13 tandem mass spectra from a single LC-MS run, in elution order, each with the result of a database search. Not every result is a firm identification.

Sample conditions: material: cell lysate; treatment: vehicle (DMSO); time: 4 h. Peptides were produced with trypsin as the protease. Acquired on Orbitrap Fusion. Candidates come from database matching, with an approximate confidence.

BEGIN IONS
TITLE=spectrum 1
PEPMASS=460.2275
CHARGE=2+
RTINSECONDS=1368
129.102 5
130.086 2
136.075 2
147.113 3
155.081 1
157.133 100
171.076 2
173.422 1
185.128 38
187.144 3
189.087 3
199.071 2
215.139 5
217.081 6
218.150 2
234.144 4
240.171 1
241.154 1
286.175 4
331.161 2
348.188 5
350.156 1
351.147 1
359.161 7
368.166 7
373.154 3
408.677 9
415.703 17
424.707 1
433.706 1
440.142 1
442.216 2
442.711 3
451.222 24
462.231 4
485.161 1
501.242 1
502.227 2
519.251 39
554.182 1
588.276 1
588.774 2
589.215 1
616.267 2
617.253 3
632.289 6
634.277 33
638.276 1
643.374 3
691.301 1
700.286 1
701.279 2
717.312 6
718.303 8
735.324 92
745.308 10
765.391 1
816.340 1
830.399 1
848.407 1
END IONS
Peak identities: nothing assigned
Best hit: unidentified

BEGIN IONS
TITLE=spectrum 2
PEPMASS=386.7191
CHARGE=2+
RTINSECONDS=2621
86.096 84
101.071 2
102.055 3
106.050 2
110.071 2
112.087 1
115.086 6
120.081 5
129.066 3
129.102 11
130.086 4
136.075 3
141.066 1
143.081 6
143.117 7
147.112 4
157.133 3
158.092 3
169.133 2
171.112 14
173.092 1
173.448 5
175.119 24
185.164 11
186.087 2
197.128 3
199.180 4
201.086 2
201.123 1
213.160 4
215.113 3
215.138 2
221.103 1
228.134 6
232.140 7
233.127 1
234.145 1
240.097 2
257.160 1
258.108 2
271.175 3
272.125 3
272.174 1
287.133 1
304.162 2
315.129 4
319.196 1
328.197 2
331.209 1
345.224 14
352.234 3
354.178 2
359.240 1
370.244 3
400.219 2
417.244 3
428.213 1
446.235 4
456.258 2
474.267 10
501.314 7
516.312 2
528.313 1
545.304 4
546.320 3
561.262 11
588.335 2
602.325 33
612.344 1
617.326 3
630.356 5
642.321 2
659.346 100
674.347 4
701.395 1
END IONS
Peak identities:
m/z 175.12: y1 +R
m/z 232.14: y2 +G
m/z 345.22: y3 +I
m/z 474.27: y4 +E
m/z 545.30: y5 +A
m/z 602.33: y6 +G
m/z 659.35: y7 +G
m/z 171.11: b2 +IG
m/z 228.13: b3 +G
m/z 428.21: b5 +AE
m/z 158.09: y1-NH3
m/z 215.11: y2-NH3
m/z 328.20: y3-NH3
m/z 456.26: y4-H2O
m/z 642.32: y7-NH3
m/z 143.12: a2
m/z 400.22: a5
m/z 101.07: int GA-CO
m/z 129.07: int GA
m/z 173.09: int AE-CO
m/z 186.09: int GGA
m/z 201.09: int AE
m/z 240.10: int GAE-H2O
m/z 258.11: int GAE
m/z 315.13: int GGAE
m/z 86.10: imm L/I
m/z 102.06: imm E
m/z 112.09: imm R-NH3
Best hit: IGGAEIGR
Confidence: 0.98

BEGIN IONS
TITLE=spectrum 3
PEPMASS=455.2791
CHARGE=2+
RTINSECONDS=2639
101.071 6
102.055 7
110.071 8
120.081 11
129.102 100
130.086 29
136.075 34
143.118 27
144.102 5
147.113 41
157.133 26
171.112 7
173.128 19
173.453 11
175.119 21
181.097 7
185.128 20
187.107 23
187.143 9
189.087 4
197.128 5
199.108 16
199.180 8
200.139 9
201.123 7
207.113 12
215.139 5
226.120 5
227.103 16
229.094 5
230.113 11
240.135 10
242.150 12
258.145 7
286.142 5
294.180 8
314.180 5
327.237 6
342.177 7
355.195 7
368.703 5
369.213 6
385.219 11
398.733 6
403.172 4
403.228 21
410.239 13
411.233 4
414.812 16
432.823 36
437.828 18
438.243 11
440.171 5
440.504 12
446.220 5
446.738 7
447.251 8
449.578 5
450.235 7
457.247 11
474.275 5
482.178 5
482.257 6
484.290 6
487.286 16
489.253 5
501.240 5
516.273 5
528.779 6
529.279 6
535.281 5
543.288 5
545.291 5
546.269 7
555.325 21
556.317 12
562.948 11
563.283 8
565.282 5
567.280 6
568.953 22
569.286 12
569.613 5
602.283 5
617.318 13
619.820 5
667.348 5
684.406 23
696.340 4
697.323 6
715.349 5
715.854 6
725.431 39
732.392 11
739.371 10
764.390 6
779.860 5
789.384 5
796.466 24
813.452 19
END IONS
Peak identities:
m/z 147.11: y1 +K
m/z 385.22: y3 +HT
m/z 484.29: y4 +V
m/z 555.33: y5 +A
m/z 725.43: y7 +GI
m/z 796.47: y8 +A
m/z 398.73: y8++
m/z 185.13: b2 +IA
m/z 242.15: b3 +G
m/z 129.10: y1-H2O
m/z 130.09: y1-NH3
m/z 157.13: a2
m/z 110.07: imm H
Best hit: IAGIAVHTK
Confidence: 0.95

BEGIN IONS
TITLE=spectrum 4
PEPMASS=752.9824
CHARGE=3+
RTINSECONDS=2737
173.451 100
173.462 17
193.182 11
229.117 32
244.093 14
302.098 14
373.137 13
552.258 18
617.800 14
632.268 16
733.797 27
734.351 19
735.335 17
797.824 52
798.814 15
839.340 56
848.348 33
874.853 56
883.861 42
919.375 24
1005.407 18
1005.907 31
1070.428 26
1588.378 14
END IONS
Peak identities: nothing assigned
Best hit: unknown

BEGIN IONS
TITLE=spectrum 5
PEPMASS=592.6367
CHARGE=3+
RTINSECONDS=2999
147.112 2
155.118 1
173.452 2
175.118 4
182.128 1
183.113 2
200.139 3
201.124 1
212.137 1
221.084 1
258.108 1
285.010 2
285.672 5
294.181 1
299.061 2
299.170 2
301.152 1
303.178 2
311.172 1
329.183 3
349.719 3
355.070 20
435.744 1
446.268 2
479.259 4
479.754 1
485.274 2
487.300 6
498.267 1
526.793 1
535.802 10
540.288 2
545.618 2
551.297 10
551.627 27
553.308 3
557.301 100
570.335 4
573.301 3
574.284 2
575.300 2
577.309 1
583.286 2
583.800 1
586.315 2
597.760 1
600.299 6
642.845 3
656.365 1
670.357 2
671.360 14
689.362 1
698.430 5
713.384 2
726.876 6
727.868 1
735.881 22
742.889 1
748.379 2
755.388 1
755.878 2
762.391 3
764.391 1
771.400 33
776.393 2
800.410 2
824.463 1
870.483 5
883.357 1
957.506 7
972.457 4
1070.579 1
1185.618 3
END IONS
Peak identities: nothing assigned
Best hit: unknown

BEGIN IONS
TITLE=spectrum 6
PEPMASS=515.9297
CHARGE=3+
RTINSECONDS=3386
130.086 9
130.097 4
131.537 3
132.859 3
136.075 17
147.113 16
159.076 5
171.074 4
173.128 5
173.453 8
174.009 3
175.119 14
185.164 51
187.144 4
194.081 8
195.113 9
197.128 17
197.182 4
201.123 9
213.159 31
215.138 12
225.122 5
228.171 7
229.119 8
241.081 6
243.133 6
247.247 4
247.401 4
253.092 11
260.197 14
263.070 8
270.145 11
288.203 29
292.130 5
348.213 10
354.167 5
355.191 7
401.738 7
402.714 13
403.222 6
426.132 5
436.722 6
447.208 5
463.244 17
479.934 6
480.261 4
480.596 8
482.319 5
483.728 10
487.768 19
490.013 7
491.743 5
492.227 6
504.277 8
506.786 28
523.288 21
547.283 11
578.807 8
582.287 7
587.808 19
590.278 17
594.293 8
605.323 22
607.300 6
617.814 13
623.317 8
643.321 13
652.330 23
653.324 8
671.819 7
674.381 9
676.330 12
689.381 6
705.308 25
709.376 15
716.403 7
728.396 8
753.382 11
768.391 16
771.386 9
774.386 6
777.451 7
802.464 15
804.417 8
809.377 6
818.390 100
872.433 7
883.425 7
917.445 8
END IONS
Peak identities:
m/z 175.12: y1 +R
m/z 547.28: y5
m/z 676.33: y6 +E
m/z 804.42: y7 +K
m/z 402.71: y7++
m/z 487.77: y9++ +GI
m/z 523.29: y10++ +A
m/z 587.81: y11++ +E
m/z 652.33: y12++ +E
m/z 243.13: b2 +EL
m/z 578.81: y11-H2O++
m/z 643.32: y12-H2O++
m/z 225.12: b2-H2O
m/z 354.17: b3-H2O
m/z 491.74: b9-NH3++
m/z 215.14: a2
Best hit: ELEEAGIKEGDTVR
Confidence: 0.98

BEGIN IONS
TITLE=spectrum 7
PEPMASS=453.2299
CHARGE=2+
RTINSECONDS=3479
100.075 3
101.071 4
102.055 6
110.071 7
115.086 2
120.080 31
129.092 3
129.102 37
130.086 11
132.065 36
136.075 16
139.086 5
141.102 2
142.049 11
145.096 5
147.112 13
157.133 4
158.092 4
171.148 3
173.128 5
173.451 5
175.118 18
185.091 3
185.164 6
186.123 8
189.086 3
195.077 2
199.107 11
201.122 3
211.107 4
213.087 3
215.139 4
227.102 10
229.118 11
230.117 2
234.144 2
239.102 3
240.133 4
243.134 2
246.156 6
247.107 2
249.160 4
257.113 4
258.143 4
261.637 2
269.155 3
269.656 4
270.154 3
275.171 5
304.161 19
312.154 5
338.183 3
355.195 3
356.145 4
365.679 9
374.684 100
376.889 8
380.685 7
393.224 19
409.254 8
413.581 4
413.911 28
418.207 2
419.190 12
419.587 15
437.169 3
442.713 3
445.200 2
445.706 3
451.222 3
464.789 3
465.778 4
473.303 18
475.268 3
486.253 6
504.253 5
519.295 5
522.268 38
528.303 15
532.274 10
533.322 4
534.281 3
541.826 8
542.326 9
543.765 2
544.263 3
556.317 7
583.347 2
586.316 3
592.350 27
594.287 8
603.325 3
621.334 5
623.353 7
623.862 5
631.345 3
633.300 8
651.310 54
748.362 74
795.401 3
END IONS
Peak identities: nothing assigned
Best hit: no confident match

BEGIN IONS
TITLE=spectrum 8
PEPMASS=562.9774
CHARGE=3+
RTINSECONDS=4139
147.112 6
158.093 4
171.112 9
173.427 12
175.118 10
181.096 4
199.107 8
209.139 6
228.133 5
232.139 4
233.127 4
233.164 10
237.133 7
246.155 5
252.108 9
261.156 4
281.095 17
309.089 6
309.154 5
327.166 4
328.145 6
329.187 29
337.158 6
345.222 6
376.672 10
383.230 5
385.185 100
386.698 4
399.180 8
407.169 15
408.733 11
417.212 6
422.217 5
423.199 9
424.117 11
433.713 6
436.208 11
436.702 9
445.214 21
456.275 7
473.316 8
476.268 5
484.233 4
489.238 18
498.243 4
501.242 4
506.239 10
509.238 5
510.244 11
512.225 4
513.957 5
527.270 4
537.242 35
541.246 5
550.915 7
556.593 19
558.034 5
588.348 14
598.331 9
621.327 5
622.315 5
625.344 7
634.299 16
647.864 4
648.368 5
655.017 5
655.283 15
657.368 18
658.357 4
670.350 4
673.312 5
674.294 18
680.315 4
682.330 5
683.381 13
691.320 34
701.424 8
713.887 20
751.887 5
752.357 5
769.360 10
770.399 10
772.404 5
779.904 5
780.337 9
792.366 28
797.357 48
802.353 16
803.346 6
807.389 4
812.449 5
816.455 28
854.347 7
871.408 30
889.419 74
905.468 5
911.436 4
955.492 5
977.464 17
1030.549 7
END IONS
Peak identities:
m/z 175.12: y1 +R
m/z 657.37: y5
m/z 329.19: y5++
m/z 772.40: y6 +D
m/z 386.70: y6++
m/z 422.22: y7++ +A
m/z 621.33: y11++
m/z 713.89: y13++ +GK
m/z 513.96: y14+++ +L
m/z 261.16: b2 +FL
m/z 1030.55: b10
m/z 158.09: y1-NH3
m/z 233.16: a2
Best hit: FLGKLEGVADPEQKR
Confidence: 0.60
Alternatives: something else (0.40)

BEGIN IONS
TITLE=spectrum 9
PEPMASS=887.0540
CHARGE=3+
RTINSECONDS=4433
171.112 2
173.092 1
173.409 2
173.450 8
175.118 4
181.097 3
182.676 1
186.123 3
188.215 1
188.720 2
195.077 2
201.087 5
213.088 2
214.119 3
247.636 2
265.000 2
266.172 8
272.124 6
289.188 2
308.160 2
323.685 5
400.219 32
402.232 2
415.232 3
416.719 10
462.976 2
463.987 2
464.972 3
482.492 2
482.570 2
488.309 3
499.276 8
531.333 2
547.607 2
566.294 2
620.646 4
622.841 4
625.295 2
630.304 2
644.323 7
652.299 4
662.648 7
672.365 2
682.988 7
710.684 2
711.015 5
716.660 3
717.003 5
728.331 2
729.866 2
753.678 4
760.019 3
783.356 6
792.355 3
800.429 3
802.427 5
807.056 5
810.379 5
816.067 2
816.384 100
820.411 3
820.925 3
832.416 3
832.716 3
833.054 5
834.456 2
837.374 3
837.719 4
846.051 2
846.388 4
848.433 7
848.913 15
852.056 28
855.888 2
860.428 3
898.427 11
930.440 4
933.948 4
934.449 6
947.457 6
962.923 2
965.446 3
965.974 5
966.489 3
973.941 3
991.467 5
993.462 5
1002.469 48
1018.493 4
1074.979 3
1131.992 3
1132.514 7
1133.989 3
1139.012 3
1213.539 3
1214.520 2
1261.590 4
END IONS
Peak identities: nothing assigned
Best hit: not identified

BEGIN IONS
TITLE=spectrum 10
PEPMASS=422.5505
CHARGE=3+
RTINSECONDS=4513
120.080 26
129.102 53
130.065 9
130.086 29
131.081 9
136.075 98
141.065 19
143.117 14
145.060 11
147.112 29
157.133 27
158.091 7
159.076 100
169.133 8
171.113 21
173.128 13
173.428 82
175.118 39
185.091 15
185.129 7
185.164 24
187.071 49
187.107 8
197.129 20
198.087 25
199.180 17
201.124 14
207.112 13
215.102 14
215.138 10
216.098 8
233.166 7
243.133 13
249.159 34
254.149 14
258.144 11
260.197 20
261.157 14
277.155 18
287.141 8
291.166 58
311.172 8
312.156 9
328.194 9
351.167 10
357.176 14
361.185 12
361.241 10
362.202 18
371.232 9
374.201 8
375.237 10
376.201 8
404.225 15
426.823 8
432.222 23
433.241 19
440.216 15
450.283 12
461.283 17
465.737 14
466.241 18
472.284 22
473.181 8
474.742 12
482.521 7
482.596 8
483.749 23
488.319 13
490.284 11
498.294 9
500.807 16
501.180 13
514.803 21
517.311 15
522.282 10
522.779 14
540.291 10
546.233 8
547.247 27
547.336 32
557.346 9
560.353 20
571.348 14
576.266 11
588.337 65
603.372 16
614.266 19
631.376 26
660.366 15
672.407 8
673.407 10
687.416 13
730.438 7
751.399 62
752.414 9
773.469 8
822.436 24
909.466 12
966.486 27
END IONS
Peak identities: nothing assigned
Best hit: no reliable match

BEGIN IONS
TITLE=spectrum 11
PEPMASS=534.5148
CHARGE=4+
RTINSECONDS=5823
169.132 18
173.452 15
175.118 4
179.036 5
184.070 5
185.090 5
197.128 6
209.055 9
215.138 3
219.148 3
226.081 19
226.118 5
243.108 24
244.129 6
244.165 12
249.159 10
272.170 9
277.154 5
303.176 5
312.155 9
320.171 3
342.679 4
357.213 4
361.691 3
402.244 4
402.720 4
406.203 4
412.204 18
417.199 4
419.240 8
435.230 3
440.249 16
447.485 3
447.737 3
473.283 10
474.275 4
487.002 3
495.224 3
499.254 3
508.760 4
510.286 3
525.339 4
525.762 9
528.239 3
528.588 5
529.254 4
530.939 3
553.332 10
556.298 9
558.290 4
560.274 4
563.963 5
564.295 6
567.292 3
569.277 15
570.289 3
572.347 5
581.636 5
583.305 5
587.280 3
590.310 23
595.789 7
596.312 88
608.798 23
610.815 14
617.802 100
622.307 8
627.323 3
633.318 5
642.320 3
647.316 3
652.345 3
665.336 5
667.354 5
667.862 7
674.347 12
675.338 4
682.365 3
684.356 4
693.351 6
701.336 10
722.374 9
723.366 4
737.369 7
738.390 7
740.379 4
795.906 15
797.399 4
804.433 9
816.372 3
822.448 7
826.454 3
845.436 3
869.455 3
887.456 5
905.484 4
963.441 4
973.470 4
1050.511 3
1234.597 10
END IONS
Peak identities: nothing assigned
Best hit: unassigned

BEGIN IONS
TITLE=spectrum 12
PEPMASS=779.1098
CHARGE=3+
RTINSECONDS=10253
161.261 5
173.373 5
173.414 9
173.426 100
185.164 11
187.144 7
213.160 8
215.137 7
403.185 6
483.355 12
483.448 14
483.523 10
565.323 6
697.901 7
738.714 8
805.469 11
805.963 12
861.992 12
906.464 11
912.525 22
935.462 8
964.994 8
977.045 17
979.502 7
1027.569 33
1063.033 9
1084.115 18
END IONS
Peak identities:
m/z 805.47: y14++
m/z 861.99: y15++ +L
m/z 912.53: y16++ +T
m/z 977.05: y17++ +E
m/z 1027.57: y18++ +T
m/z 1084.12: y19++ +I
Best hit: APITETLAAALILLTPWNRDR
Confidence: 0.90

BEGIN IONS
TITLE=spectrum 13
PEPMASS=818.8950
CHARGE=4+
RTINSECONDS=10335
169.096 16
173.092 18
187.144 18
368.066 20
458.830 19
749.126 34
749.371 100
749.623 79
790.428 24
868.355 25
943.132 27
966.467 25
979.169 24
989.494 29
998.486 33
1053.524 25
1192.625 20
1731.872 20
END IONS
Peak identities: nothing assigned
Best hit: unidentified